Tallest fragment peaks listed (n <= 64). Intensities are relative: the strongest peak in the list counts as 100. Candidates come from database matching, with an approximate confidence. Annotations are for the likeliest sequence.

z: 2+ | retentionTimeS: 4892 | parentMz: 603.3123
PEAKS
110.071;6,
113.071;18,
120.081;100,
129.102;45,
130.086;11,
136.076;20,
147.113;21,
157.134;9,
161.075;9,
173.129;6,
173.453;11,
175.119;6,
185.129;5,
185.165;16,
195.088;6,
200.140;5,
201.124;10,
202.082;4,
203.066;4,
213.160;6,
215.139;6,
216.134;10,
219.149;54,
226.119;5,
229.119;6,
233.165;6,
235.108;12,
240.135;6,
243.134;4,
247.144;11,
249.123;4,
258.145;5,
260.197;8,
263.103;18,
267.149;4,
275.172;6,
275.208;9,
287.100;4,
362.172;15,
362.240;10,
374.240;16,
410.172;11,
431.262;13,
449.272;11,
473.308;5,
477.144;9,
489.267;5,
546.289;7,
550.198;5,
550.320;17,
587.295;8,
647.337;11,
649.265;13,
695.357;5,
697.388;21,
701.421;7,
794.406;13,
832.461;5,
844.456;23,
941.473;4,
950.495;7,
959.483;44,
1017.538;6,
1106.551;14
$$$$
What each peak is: 147.113 is y1 | 275.208 is y2 | 362.240 is y3 | 449.272 is y4 | 550.320 is y5 | 697.388 is y6 | 844.456 is y7 | 959.483 is y8 | 1106.551 is y9 | 247.144 is b2 | 362.172 is b3 | 129.102 is y1-H2O | 130.086 is y1-NH3 | 431.262 is y4-H2O | 267.149 is y5-NH3 2+ | 941.473 is y8-H2O | 219.149 is a2 | 216.134 is int SK | 235.108 is int FD-CO | 249.123 is int FT | 263.103 is int FD | 410.172 is int FDF | 120.081 is imm(F)
Call: VFDFFTSSKK
Chance of being right: 0.99
Modified residues: none; Elemental formula: C58H84N12O16; Share of listed intensity explained: 60%; Bonds covered: 9 of 9; Protein: ATP--cob(I)alamin adenosyltransferase (HMPREF0397_1337, D5RDQ2); Location: 976-985; Observed mass: 1204.610 Da

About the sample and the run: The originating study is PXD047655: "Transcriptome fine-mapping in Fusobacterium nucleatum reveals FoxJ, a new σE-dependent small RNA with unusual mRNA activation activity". Species sampled: Fusobacterium nucleatum subsp. nucleatum ATCC 23726. Sample conditions: strain: ATCC 23726; material: cells; genome: NZ_CP028109.1. Enzymatic digestion was performed using trypsin. Spectra were recorded on Orbitrap Fusion using HCD fragmentation.